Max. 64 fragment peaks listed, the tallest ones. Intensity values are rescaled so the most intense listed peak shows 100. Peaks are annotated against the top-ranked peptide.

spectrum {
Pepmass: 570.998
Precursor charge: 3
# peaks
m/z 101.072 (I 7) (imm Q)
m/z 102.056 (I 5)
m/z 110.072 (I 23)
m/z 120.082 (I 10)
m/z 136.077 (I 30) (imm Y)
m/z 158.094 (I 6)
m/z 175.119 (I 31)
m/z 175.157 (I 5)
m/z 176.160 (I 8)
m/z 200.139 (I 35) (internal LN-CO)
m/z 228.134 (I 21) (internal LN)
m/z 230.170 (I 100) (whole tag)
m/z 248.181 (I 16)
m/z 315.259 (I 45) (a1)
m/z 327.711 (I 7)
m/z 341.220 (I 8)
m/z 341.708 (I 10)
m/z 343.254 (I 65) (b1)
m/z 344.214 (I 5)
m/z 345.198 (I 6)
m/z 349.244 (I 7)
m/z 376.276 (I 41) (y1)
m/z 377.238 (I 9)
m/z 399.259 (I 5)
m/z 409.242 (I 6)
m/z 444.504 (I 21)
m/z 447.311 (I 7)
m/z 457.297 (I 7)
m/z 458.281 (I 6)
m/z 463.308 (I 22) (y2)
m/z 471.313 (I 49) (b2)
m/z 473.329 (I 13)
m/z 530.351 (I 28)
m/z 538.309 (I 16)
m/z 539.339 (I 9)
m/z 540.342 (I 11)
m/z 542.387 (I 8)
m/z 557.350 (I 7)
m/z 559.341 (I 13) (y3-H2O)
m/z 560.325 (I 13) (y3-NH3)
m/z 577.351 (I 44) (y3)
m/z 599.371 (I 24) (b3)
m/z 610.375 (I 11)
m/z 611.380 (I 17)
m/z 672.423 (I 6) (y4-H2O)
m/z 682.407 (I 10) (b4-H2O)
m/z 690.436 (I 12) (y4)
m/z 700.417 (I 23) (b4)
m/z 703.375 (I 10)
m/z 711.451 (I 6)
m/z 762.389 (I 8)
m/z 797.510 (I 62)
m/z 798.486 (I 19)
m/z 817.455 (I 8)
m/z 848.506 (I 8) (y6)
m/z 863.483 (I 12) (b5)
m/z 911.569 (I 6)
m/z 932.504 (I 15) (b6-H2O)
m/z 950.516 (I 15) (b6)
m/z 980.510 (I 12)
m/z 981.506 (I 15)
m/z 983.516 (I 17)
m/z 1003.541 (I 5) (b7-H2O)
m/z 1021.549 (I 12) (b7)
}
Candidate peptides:
* [+229.1629]-LQQTYSALNSK[+229.1629] [99%]
Modified residues: a TMT 6/10/11-plex tag on the N-terminus and a TMT 6/10/11-plex tag on K11 | Chemical formula: C70[13C]8H129N17[15N]2O23 | Explained intensity: 56% | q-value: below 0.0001 | Protein: IQ motif containing GTPase activating protein 1 (Iqgap1, A0A8I6AJK7) | Order taken from the database: none

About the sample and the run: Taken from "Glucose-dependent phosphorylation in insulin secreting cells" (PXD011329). Sample origin: Rattus norvegicus. Recorded for this sample: strain: INS-1E; material: cell lysate; medium: Krebs-Ringer bicarbonate HEPES buffer; multiplexed conditions: high glucose 16.7 mM and low glucose 2.5 mM at 5, 30 and 60 min. Digestion enzyme: trypsin. Acquired on LTQ Orbitrap Elite.